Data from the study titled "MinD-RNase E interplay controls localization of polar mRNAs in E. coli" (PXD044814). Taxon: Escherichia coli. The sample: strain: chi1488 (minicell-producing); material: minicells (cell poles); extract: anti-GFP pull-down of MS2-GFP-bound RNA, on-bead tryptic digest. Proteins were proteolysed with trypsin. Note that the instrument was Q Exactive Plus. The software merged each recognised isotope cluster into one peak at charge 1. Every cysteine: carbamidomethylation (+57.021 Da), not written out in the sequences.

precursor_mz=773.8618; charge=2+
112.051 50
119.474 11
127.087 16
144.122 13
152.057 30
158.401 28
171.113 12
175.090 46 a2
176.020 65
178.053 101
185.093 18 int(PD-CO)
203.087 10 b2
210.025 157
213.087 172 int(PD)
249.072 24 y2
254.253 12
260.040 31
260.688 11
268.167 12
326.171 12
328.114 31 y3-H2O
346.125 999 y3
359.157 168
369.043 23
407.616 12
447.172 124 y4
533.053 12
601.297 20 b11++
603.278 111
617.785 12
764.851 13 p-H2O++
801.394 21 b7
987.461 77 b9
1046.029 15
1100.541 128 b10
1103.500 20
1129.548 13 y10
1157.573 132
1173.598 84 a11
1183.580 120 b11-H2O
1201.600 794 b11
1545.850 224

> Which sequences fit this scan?
1) AMSQNLRGELTPDD	99%

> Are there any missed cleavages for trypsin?
Number missed: 1, directly after R7.

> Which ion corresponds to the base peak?
Ion: y3. m/z: 346.125. Corresponds to the last 3 residues (PDD), charge 1+.